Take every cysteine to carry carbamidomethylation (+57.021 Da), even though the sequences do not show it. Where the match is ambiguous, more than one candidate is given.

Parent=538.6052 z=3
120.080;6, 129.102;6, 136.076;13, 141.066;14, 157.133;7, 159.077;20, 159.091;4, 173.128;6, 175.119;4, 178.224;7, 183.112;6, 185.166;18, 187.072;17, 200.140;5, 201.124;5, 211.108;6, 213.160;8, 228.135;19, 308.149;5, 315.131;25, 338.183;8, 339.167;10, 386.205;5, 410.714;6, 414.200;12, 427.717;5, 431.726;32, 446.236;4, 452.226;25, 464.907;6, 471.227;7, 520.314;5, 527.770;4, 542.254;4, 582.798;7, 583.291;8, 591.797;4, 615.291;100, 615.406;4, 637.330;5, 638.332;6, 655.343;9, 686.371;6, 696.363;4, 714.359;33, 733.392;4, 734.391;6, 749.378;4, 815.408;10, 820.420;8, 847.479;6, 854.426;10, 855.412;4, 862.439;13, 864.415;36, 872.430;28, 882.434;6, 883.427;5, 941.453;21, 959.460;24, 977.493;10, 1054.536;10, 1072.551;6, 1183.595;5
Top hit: GEQVQLSGTVYNYR [confident]
Chemical formula: C70H108N20O24
Monoisotopic mass: 1612.7845 Da
Mass error: +5.7 ppm
Bond coverage: 12 of 13
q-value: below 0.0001
Neutral mass: 1612.794 Da
Order not shown by the fragments: G1-E2
Peak identities: 136.076 -> Y immonium; 159.077 -> a2; 173.128 -> int(LS-CO); 175.119 -> y1; 183.112 -> int(LS-H2O); 187.072 -> b2; 200.140 -> int(QV-CO); 201.124 -> int(LS); 228.135 -> int(QV); 308.149 -> y4²⁺; 315.131 -> b3; 338.183 -> y2; 386.205 -> a4; 414.200 -> b4; 427.717 -> y7-H2O²⁺; 452.226 -> y3; 471.227 -> y8-H2O²⁺; 527.770 -> y9-H2O²⁺; 542.254 -> b5; 591.797 -> y10-H2O²⁺; 615.291 -> y4; 637.330 -> b6-H2O; 655.343 -> b6; 714.359 -> y5; 815.408 -> y6; 854.426 -> y7-H2O; 872.430 -> y7; 882.434 -> b9-H2O; 941.453 -> y8-H2O; 959.460 -> y8; 1054.536 -> y9-H2O; 1072.551 -> y9

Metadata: Enzyme used for proteolysis: trypsin. MS/MS on Orbitrap Fusion Lumos, fragmentation by HCD.